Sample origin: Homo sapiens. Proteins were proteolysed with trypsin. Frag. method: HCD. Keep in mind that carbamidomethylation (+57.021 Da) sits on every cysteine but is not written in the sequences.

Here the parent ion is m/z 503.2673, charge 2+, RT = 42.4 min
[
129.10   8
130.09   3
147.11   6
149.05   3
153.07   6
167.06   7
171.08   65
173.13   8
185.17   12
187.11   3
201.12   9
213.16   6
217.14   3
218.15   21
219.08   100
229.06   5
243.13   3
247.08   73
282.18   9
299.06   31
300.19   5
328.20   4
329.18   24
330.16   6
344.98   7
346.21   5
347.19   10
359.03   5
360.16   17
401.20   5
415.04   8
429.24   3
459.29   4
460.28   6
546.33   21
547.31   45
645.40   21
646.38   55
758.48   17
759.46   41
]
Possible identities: {"DMLVSIQ[Deamidated]AK": "99%"}
Formula: C43H76N10O15S; Calculated monoisotopic mass: 1004.5212 Da; Precursor error: -1.2 ppm; Share of listed intensity explained: 69%; Backbone bonds with an ion: 7 of 8; Order not shown by the fragments: D1-M2
What each peak is: 129.10 (y1-H2O); 130.09 (y1-NH3); 147.11 (y1); 185.17 (internal LV-CO); 187.11 (internal VS); 201.12 (y2-NH3); 213.16 (internal LV); 218.15 (y2); 219.08 (a2); 229.06 (b2-H2O); 243.13 (internal IQ[Deamidated]); 247.08 (b2); 282.18 (internal LVS-H2O); 300.19 (internal LVS); 329.18 (y3-H2O); 330.16 (y3-NH3); 347.19 (y3); 360.16 (b3); 401.20 (internal SIQ[Deamidated]A); 429.24 (internal VSIQ[Deamidated]); 460.28 (y4); 547.31 (y5); 646.38 (y6); 759.46 (y7)